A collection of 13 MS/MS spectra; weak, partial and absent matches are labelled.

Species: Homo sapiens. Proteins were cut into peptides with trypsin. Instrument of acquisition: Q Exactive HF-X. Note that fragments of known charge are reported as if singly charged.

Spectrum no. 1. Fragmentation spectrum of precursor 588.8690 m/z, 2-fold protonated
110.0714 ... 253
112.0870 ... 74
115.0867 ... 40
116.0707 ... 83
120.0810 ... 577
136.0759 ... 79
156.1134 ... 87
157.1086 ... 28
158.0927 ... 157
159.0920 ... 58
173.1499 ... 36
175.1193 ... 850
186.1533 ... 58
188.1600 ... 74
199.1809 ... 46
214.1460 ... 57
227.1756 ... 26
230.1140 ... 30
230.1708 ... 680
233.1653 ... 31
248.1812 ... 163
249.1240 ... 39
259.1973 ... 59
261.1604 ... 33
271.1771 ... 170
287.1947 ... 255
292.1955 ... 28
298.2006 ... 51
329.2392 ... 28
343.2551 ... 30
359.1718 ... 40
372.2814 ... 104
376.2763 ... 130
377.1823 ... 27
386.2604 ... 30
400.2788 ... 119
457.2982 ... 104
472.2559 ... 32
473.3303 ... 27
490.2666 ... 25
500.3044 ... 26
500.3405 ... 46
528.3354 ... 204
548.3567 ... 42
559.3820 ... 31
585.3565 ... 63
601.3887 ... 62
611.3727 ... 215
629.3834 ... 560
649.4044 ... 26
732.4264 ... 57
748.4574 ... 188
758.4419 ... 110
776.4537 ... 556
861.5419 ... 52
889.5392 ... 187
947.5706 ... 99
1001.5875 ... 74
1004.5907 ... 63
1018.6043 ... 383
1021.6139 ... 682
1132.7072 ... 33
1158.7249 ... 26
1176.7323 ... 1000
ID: (+229.16)-GLGATFILR [0.99]
Molecular formula: C52[13C]4H94N13[15N]O13
Calculated mass: 1175.7229 Da
Precursor mass error: +0.4 ppm
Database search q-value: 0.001
Protein match: Large ribosomal subunit protein bL19m (MRPL19, P49406)
Protein's organism: Homo sapiens
Assigned peaks: {"175.12": "y1", "548.36": "y4", "649.40": "y5", "287.19": "b1", "400.28": "b2", "457.30": "b3", "528.34": "b4", "629.38": "b5", "776.45": "b6", "889.54": "b7", "157.11": "y1-H2O", "158.09": "y1-NH3", "271.18": "y2-NH3", "611.37": "b5-H2O", "758.44": "b6-H2O", "259.20": "a1", "372.28": "a2", "500.34": "a4", "601.39": "a5", "748.46": "a6", "861.54": "a7", "1176.73": "precursor", "199.18": "IL-CO internal", "227.18": "IL internal", "230.11": "GAT internal", "233.17": "FI-CO internal", "249.12": "TF internal", "261.16": "FI internal", "377.18": "GATF internal", "112.09": "immonium R-NH3", "120.08": "immonium F", "230.17": "cleaved tag"}

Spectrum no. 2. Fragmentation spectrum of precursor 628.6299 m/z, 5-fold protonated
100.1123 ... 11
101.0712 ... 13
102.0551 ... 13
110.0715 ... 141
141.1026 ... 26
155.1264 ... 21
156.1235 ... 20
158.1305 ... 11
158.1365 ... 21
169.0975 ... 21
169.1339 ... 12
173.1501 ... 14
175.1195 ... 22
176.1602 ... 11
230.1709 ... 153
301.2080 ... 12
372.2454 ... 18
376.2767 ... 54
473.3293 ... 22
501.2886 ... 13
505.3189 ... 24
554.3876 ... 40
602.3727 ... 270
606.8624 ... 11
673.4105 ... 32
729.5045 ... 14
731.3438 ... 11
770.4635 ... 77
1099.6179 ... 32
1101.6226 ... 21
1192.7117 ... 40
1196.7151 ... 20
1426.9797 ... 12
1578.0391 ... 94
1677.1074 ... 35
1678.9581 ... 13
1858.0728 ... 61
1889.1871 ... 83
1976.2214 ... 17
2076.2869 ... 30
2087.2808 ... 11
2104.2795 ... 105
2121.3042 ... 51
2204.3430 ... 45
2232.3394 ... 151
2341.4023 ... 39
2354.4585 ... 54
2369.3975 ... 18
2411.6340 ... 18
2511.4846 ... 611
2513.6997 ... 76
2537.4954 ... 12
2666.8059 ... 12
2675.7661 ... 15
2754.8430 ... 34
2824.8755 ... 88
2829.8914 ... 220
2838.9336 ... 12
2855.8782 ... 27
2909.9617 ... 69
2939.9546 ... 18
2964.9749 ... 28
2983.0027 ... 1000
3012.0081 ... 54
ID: (+229.16)-AAK(+229.16)PK(+229.16)TAK(+229.16)PK(+229.16)AAK(+229.16)PK(+229.16) [0.90]
Molecular formula: C126[13C]28H267N28[15N]7O31
Calculated mass: 3138.1124 Da
Precursor mass error: +0.2 ppm
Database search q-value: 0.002
Protein match: Histone H1.4 (H1-4, P10412)
Protein's organism: Homo sapiens
Assigned peaks: {"376.28": "y1", "473.33": "y2", "1426.98": "y7", "554.39": "y13^5", "2838.93": "y14", "301.21": "b1", "372.25": "b2", "729.50": "b3", "2666.81": "b13", "230.17": "cleaved tag"}

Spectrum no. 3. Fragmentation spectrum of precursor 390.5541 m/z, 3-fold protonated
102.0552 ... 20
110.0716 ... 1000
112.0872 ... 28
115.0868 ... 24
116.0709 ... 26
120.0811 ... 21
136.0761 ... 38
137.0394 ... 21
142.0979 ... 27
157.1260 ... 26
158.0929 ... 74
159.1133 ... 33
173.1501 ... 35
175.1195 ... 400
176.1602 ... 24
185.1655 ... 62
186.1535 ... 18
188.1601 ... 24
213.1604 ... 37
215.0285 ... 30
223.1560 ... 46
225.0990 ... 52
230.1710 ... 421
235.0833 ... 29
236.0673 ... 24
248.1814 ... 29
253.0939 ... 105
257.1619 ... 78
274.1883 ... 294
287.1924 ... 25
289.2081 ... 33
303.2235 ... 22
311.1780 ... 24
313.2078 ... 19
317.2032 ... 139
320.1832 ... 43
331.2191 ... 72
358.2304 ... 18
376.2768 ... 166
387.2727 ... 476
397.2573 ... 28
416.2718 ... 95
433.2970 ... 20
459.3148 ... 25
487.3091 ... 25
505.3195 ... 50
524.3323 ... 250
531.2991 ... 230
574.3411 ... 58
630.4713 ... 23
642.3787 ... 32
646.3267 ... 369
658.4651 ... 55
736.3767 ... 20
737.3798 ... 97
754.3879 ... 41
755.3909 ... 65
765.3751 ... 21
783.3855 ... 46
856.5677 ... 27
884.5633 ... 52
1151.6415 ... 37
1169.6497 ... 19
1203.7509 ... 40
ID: (+229.16)-SVDDHIVR [0.99]
Molecular formula: C47[13C]4H85N14[15N]O16
Calculated mass: 1168.6403 Da
Precursor mass error: +0.1 ppm
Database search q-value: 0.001
Protein match: Structural maintenance of chromosomes protein 5 (SMC5, Q8IY18)
Protein's organism: Homo sapiens
Assigned peaks: {"175.12": "y1", "274.19": "y2", "387.27": "y3", "524.33": "y4", "320.18": "y5++", "754.39": "y6", "317.20": "b1", "416.27": "b2", "531.30": "b3", "646.33": "b4", "783.39": "b5", "158.09": "y1-NH3", "257.16": "y2-NH3", "311.18": "y5-H2O++", "736.38": "y6-H2O", "765.38": "b5-H2O", "289.21": "a1", "755.39": "a5", "1169.65": "precursor", "185.17": "IV-CO internal", "213.16": "IV internal", "225.10": "DH-CO internal", "253.09": "DH internal", "110.07": "immonium H", "112.09": "immonium R-NH3", "230.17": "cleaved tag"}

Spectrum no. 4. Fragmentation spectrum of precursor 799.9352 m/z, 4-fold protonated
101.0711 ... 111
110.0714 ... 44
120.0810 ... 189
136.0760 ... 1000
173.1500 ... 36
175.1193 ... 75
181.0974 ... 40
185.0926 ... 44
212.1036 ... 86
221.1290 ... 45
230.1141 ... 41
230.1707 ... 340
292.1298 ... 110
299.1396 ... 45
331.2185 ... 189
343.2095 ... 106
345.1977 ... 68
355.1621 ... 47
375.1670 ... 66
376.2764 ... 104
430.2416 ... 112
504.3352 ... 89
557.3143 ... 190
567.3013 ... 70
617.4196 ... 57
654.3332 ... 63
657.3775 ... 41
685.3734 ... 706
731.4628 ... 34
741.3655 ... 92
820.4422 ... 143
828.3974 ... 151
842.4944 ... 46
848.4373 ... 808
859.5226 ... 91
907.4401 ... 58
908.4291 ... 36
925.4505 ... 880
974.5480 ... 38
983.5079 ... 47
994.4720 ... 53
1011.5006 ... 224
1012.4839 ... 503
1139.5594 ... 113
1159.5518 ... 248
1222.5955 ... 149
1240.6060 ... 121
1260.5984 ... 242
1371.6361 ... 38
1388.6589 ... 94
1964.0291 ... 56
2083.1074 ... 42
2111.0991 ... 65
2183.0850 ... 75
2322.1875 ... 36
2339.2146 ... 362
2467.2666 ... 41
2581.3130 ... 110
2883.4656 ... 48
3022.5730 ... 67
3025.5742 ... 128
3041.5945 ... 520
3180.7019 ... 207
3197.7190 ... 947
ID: (+229.16)-DANSENC(+57.02)NK(+229.16)NK(+229.16)FLDQNLQK(+229.16) [0.90]
Molecular formula: C125[13C]16H230N34[15N]4O43S
Calculated mass: 3195.7118 Da
Precursor mass error: -0.0 ppm
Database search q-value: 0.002
Protein match: Desmoplakin (DSP, P15924)
Protein's organism: Homo sapiens
Assigned peaks: {"376.28": "y1", "504.34": "y2", "617.42": "y3", "731.46": "y4", "859.52": "y5", "974.55": "y6", "345.20": "b1", "842.49": "y5-NH3", "101.07": "immonium Q", "120.08": "immonium F", "230.17": "cleaved tag"}

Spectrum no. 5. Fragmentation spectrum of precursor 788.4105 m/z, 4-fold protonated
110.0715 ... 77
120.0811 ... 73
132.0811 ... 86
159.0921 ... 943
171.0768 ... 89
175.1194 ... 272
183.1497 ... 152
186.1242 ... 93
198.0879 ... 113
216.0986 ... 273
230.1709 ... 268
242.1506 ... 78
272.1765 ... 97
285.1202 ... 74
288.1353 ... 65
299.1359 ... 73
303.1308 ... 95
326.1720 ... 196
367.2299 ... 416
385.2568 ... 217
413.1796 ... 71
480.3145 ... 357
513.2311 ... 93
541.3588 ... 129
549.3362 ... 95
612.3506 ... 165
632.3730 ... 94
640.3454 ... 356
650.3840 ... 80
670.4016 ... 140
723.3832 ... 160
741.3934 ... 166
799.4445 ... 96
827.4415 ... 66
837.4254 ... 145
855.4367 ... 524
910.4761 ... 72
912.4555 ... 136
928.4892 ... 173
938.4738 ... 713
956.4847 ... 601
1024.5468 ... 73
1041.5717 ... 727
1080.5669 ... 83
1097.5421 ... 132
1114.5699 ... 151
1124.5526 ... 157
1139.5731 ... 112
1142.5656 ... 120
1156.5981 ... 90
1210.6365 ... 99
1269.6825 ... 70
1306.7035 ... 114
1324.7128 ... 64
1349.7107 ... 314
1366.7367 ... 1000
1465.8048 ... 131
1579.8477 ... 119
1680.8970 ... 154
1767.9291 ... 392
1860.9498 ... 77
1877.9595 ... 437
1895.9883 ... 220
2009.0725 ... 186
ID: (+229.16)-HLC(+57.02)TNTWIQSTNVPIDIEEERPIR [0.99]
Molecular formula: C134[13C]4H221N38[15N]O43S
Calculated mass: 3149.6131 Da
Precursor mass error: -0.1 ppm
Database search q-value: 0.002
Protein match: Inositol 1,4,5-trisphosphate-gated calcium channel ITPR3 (ITPR3, Q14573)
Protein's organism: Homo sapiens
Assigned peaks: {"175.12": "y1", "385.26": "y3", "541.36": "y4", "670.40": "y5", "799.44": "y6", "928.49": "y7", "1041.57": "y8", "1156.60": "y9", "1269.68": "y10", "1366.74": "y11", "1465.80": "y12", "1579.85": "y13", "1680.90": "y14", "1767.93": "y15", "1895.99": "y16", "2009.07": "y17", "367.23": "b1", "480.31": "b2", "640.35": "b3", "741.39": "b4", "855.44": "b5", "956.48": "b6", "1142.57": "b7", "910.48": "y7-H2O", "1024.55": "y8-NH3", "1139.57": "y9-NH3", "1349.71": "y11-NH3", "723.38": "b4-H2O", "837.43": "b5-H2O", "938.47": "b6-H2O", "1124.55": "b7-H2O", "612.35": "a3", "827.44": "a5", "1114.57": "a7", "198.09": "TN-H2O internal", "216.10": "TN internal", "242.15": "IQ internal", "285.12": "STN-H2O internal", "288.14": "TW internal", "303.13": "STN internal", "326.17": "PID internal", "110.07": "immonium H", "159.09": "immonium W", "230.17": "cleaved tag"}

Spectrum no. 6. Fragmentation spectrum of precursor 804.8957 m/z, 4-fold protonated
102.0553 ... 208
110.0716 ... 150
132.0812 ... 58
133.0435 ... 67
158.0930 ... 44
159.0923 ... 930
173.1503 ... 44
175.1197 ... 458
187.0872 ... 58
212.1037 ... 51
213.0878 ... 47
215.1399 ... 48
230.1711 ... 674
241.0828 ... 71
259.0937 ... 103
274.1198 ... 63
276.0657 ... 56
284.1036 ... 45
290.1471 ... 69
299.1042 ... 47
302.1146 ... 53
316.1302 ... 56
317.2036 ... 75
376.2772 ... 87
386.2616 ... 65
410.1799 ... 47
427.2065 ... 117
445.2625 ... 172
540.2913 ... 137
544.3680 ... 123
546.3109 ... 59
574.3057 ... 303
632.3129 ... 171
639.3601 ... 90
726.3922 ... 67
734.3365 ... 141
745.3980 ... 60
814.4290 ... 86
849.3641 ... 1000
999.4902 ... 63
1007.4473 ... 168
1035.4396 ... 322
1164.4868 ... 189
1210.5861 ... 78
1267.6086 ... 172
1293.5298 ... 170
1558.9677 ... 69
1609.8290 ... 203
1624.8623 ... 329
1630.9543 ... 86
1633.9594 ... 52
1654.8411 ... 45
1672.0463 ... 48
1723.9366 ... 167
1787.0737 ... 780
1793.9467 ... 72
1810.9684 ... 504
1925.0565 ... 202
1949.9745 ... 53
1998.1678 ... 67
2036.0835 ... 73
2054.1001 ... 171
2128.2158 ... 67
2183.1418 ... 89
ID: (+229.16)-SQEC(+57.02)DWEEISVK(+229.16)GPNGESSVIHDR [0.99]
Molecular formula: C130[13C]8H216N36[15N]2O48S
Calculated mass: 3215.5559 Da
Precursor mass error: -0.7 ppm
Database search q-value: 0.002
Protein match: Periplakin (PPL, O60437)
Protein's organism: Homo sapiens
Assigned peaks: {"175.12": "y1", "290.15": "y2", "427.21": "y3", "540.29": "y4", "639.36": "y5", "726.39": "y6", "999.49": "y9", "1210.59": "y11", "1267.61": "y12", "1624.86": "y13", "1723.94": "y14", "1810.97": "y15", "317.20": "b1", "445.26": "b2", "574.31": "b3", "734.34": "b4", "849.36": "b5", "1035.44": "b6", "1164.49": "b7", "1293.53": "b8", "1949.97": "b12", "158.09": "y1-NH3", "410.18": "y3-NH3", "1793.95": "y15-NH3", "2036.08": "y17-NH3", "546.31": "a3", "1007.45": "a6", "212.10": "PN internal", "241.08": "EE-H2O internal", "259.09": "EE internal", "274.12": "DW-CO internal", "276.07": "C(+57.02)D internal", "302.11": "DW internal", "316.13": "WE internal", "544.37": "SVK(+229.16) internal", "102.06": "immonium E", "110.07": "immonium H", "133.04": "immonium C(cam)", "159.09": "immonium W", "230.17": "cleaved tag"}

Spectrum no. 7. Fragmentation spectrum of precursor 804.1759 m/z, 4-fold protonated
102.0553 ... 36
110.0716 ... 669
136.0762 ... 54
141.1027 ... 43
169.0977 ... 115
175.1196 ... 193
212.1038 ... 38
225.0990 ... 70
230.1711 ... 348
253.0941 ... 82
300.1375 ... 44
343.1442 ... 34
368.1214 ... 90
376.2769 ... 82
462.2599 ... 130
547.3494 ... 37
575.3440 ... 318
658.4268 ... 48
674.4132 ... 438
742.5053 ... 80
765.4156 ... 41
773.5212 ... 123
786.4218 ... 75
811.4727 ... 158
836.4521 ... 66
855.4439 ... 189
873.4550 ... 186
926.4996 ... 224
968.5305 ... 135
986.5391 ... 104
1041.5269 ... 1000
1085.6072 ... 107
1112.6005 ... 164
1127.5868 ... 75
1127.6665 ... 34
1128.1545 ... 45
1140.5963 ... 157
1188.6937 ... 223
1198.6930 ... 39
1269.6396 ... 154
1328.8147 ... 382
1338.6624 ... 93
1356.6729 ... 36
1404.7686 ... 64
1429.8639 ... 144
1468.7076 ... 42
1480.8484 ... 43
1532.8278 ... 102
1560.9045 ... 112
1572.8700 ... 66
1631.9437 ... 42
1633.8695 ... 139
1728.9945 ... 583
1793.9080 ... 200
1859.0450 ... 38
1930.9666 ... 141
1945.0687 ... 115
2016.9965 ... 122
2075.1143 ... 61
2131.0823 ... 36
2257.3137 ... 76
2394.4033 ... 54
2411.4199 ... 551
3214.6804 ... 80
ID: (+229.16)-TMIVHDDVESEPAMTPSK(+229.16)EGTLIVR [0.99]
Molecular formula: C133[13C]8H235N33[15N]2O45S2
Calculated mass: 3212.6827 Da
Precursor mass error: -2.5 ppm
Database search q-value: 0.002
Protein match: Mitogen-activated protein kinase kinase kinase kinase 4 (MAP4K4, O95819)
Protein's organism: Homo sapiens
Assigned peaks: {"175.12": "y1", "658.43": "y6", "1328.81": "y10", "1429.86": "y11", "1560.90": "y12", "1631.94": "y13", "1728.99": "y14", "1945.07": "y16", "462.26": "b2", "575.34": "b3", "674.41": "b4", "811.47": "b5", "926.50": "b6", "1041.53": "b7", "1140.60": "b8", "1269.64": "b9", "1356.67": "b10", "1338.66": "b10-H2O", "547.35": "a3", "1112.60": "a8", "141.10": "PA-CO internal", "169.10": "PA internal", "225.10": "HD-CO internal", "253.09": "HD internal", "300.14": "PAM internal", "368.12": "HDD internal", "102.06": "immonium E", "110.07": "immonium H", "230.17": "cleaved tag"}

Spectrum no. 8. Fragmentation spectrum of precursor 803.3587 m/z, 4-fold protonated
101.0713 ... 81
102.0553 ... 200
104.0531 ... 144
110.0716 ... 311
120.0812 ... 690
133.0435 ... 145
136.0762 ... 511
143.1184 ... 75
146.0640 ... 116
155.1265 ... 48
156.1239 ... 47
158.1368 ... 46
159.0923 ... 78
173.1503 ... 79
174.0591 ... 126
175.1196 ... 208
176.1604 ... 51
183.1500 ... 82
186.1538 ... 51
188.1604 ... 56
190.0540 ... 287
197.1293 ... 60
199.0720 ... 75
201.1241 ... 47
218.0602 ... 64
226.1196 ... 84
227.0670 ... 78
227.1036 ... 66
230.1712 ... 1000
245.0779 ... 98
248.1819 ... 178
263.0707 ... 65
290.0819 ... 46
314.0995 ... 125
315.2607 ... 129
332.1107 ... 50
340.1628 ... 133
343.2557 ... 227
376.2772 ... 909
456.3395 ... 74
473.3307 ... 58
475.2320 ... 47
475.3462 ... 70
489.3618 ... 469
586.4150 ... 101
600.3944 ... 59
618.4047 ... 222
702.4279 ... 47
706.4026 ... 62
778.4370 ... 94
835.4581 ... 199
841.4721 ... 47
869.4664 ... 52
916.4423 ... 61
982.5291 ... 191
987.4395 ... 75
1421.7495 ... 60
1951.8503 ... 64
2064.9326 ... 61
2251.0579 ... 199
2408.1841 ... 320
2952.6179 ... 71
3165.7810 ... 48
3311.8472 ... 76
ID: (+42.01)-M(+15.99)EDSM(+15.99)DMDMSPLRPQNYLFGC(+57.02)ELK(+229.16) [0.15]; alternatively (+42.01)-MEDSM(+15.99)DM(+15.99)DMSPLRPQNYLFGC(+57.02)ELK(+229.16) [0.15]; alternatively (+42.01)-M(+15.99)EDSMDM(+15.99)DMSPLRPQNYLFGC(+57.02)ELK(+229.16) [0.15]; alternatively (+42.01)-M(+15.99)EDSMDMDM(+15.99)SPLRPQNYLFGC(+57.02)ELK(+229.16) [0.15]; alternatively none of these [0.40]
Assigned peaks for the leading candidate: {"376.28": "y1", "489.36": "y2", "618.40": "y3", "778.44": "y4", "835.46": "y5", "982.53": "y6", "190.05": "b1", "600.39": "y3-H2O", "314.10": "EDS-H2O internal", "332.11": "EDS internal", "340.16": "PQN internal", "706.40": "PLRPQN internal", "101.07": "immonium Q", "102.06": "immonium E", "104.05": "immonium M", "120.08": "immonium F", "133.04": "immonium C(cam)", "136.08": "immonium Y", "230.17": "cleaved tag"}

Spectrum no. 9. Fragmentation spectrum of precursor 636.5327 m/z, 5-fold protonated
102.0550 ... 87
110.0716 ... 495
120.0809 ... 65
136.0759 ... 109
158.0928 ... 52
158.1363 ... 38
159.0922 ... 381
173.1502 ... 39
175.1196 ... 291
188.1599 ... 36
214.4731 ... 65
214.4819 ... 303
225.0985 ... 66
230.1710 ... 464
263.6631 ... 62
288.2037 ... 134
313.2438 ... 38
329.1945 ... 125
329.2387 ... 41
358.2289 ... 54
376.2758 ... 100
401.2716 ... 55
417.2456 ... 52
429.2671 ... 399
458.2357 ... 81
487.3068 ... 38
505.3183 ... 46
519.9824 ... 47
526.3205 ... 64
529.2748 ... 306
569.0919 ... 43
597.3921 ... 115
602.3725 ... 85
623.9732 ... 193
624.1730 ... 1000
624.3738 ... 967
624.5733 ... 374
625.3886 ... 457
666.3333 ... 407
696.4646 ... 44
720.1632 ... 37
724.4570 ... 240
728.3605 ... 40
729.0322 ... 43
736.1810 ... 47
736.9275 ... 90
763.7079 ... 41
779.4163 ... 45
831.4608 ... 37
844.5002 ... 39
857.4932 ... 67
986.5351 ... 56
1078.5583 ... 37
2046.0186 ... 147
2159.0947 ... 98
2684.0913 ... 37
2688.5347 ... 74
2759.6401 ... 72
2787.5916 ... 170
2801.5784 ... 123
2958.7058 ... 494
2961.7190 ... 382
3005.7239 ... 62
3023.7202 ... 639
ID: (+229.16)-AGAPVVWSHNGRPVQEGEGLELHAEGPR [0.90]
Molecular formula: C136[13C]4H217N42[15N]O42
Calculated mass: 3177.6271 Da
Precursor mass error: +0.0 ppm
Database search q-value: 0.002
Protein match: Obscurin-like protein 1 (OBSL1, O75147)
Protein's organism: Homo sapiens
Assigned peaks: {"175.12": "y1", "329.19": "y3", "458.24": "y4", "529.27": "y5", "666.33": "y6", "779.42": "y7", "1078.56": "y10", "358.23": "b2", "429.27": "b3", "526.32": "b4", "625.39": "b5", "724.46": "b6", "158.09": "y1-NH3", "401.27": "a3", "597.39": "a5", "696.46": "a6", "102.06": "immonium E", "110.07": "immonium H", "159.09": "immonium W", "230.17": "cleaved tag"}

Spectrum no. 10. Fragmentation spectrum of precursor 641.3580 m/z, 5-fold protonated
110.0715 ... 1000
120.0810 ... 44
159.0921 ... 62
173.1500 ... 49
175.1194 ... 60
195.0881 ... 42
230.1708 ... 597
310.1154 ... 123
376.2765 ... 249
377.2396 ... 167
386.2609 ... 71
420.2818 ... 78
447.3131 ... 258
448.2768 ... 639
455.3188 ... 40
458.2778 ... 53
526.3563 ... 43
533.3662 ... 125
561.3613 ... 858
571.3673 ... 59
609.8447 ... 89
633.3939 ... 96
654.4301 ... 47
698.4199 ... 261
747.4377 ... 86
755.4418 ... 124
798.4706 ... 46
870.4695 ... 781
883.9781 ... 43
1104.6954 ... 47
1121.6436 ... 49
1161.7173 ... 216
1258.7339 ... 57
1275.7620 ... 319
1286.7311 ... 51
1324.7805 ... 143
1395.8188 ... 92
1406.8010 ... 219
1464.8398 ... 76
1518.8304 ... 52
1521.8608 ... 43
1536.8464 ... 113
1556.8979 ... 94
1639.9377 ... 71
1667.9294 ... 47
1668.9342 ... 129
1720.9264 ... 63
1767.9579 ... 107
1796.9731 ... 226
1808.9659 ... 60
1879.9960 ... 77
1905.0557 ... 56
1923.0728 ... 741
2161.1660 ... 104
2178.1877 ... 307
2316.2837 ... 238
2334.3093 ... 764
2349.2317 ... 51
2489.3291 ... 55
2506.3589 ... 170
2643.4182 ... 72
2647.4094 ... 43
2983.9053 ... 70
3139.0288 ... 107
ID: (+229.16)-FAIHGDPK(+229.16)ASGQEMNGK(+229.16)NWAK(+229.16) [0.99]
Molecular formula: C132[13C]16H232N34[15N]4O38S
Calculated mass: 3201.7529 Da
Precursor mass error: +0.2 ppm
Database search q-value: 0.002
Protein match: Tubulin polymerization-promoting protein family member 3 (TPPP3, Q9BW30)
Protein's organism: Homo sapiens
Assigned peaks: {"376.28": "y1", "447.31": "y2", "633.39": "y3", "747.44": "y4", "1104.70": "y5", "1161.72": "y6", "1275.76": "y7", "1406.80": "y8", "1720.93": "y11", "377.24": "b1", "448.28": "b2", "561.36": "b3", "698.42": "b4", "755.44": "b5", "870.47": "b6", "1324.78": "b8", "1395.82": "b9", "1667.93": "b12", "1796.97": "b13", "1258.73": "y7-NH3", "1518.83": "y9-NH3", "2316.28": "y15-NH3", "1464.84": "b10-H2O", "1521.86": "b11-H2O", "420.28": "a2", "533.37": "a3", "1639.94": "a12", "195.09": "HG internal", "310.12": "HGD internal", "455.32": "PK(+229.16) internal", "526.36": "PK(+229.16)A internal", "798.47": "PK(+229.16)ASGQ internal", "110.07": "immonium H", "120.08": "immonium F", "159.09": "immonium W", "230.17": "cleaved tag"}

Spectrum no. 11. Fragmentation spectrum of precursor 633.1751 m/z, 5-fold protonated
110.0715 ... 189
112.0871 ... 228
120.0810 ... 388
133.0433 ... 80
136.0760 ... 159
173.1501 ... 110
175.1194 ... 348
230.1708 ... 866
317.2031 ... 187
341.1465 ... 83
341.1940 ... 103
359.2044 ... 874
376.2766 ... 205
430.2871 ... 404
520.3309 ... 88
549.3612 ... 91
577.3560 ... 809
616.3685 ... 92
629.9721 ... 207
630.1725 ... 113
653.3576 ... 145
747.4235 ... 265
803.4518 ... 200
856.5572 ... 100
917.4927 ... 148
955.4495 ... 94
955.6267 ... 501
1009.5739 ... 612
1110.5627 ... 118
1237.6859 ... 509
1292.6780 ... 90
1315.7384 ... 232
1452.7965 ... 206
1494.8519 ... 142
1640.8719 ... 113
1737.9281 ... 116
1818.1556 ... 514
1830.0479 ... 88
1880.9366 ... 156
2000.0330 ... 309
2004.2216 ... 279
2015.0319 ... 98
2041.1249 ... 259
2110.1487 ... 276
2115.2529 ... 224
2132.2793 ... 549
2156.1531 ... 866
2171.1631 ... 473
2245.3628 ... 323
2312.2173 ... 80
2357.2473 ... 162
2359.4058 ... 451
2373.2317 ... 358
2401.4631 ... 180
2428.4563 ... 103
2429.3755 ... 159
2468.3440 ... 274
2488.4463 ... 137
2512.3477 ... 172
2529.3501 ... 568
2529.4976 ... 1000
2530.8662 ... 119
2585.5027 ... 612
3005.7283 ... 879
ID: (+229.16)-SLFPENLQADK(+229.16)K(+229.16)GRPTTAGSK(+229.16) [0.99]
Molecular formula: C129[13C]16H241N33[15N]4O40
Calculated mass: 3160.8380 Da
Precursor mass error: +0.4 ppm
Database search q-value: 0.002
Protein match: Unconventional myosin-Ie (MYO1E, Q12965)
Protein's organism: Homo sapiens
Assigned peaks: {"376.28": "y1", "520.33": "y3", "1818.16": "y11", "2004.22": "y13", "2132.28": "y14", "2245.36": "y15", "2359.41": "y16", "2488.45": "y17", "2585.50": "y18", "317.20": "b1", "430.29": "b2", "577.36": "b3", "803.45": "b5", "917.49": "b6", "2115.25": "y14-NH3", "549.36": "a3", "341.15": "PEN internal", "112.09": "immonium R-NH3", "120.08": "immonium F", "230.17": "cleaved tag"}

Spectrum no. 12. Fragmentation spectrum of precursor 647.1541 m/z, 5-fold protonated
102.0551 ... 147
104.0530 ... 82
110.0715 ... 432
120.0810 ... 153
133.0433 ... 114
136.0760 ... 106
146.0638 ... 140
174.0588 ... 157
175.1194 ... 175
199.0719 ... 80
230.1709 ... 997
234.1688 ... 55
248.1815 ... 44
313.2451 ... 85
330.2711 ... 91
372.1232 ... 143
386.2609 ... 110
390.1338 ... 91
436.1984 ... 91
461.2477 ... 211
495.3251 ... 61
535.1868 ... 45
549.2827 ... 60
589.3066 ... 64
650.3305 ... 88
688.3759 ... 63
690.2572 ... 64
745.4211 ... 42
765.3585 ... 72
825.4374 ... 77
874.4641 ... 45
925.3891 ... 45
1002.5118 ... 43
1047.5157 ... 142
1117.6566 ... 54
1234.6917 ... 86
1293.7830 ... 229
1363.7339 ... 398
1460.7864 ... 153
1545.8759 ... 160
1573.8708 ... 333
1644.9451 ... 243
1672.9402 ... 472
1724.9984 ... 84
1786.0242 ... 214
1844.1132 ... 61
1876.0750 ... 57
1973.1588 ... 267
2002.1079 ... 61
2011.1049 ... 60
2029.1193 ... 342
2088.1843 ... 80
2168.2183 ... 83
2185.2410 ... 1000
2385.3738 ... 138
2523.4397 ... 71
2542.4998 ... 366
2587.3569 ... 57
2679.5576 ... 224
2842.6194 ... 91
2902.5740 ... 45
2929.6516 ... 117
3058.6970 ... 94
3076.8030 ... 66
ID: unknown

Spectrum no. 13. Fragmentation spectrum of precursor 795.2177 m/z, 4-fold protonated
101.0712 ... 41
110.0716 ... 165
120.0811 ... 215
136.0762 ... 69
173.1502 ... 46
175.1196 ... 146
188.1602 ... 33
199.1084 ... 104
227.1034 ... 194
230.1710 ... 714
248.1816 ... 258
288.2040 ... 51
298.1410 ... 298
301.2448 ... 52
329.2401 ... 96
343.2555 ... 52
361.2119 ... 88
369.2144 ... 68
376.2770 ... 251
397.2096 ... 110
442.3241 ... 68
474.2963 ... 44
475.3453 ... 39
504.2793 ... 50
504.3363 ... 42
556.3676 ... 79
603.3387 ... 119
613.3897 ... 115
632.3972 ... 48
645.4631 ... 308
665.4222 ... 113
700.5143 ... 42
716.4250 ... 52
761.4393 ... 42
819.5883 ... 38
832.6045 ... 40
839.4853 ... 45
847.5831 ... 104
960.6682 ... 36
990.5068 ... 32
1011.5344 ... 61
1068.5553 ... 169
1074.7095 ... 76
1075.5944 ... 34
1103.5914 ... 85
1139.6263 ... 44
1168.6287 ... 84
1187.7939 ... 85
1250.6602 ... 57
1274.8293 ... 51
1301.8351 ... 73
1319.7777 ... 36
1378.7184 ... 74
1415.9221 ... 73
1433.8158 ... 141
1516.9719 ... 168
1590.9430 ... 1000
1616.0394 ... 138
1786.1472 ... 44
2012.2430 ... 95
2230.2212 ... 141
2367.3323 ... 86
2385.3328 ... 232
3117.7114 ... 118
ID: (+229.16)-VLNGPEGDGVPEAVVTLNNQIK(+229.16)VK(+229.16) [0.99]
Molecular formula: C133[13C]12H244N33[15N]3O42
Calculated mass: 3176.8377 Da
Precursor mass error: +1.2 ppm
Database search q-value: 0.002
Assigned peaks: {"376.28": "y1", "475.35": "y2", "832.60": "y3", "1187.79": "y6", "1301.84": "y7", "329.24": "b1", "442.32": "b2", "556.37": "b3", "613.39": "b4", "839.49": "b6", "1011.53": "b8", "1068.56": "b9", "301.24": "a1", "101.07": "immonium Q", "230.17": "cleaved tag"}